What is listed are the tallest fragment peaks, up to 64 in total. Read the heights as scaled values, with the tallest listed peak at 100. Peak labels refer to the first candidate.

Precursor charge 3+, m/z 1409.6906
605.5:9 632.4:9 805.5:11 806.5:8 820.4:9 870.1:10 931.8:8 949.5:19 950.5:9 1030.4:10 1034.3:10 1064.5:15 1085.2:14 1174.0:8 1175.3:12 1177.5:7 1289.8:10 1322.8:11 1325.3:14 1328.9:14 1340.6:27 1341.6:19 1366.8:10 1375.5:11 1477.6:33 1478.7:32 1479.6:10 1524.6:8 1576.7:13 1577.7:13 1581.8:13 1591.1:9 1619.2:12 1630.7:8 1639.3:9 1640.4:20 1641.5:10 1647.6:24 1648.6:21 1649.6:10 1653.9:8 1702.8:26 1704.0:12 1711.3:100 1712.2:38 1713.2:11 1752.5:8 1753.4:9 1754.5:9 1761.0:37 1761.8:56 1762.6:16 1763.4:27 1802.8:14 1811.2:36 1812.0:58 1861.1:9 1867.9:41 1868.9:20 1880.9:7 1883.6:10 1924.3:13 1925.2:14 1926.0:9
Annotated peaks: 820.4 = y6, 949.5 = y7, 1064.5 = y8, 1177.5 = y9, 1340.6 = y10, 1477.6 = y11, 1576.7 = y12, 1761.0 = y14, 1174.0 = y20(2+), 1591.1 = y27(2+), 1619.2 = y28(2+), 1711.3 = y30(2+), 1761.8 = y31(2+), 1811.2 = y32(2+), 1867.9 = y33(2+), 605.5 = b5, 805.5 = b7, 632.4 = b12(2+), 1085.2 = b20(2+), 1375.5 = b26(2+), 1639.3 = b30(2+), 1653.9 = y29-H2O(2+), 1175.3 = b22-H2O(2+) or y31(3+), 1581.8 = b29(2+) or y27-H2O(2+), 806.5 = b7+i, 950.5 = y7+i, 1341.6 = y10+i, 1478.7 = y11+i, 1577.7 = y12+i
Plausible peptides:
  LKHLIVTPSGC(+57.02)GEQN(+0.98)MIGMTPTVIAVHYLDETEQWEK picked at isotope +1, probability 70%
  LKHLIVTPSGC(+57.02)GEQ(+0.98)NMIGMTPTVIAVHYLDETEQWEK picked at isotope +1, probability 20%
Measured neutral mass: 4226.050 Da (M+1 peak)

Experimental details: The origin of the sample is Homo sapiens. Affinity-purified serum proteins reduced (DTT), alkylated (iodoacetamide), trypsin-digested in solution, desalted on UltraMicroSpin columns, analysed by LC-MS/MS on an LTQ-Orbitrap Velos Pro. The peptides come from proteins digested with trypsin. Instrument used: LTQ Orbitrap Velos. Fragmentation used: CID. Fragment m/z values are accurate only to about 0.5.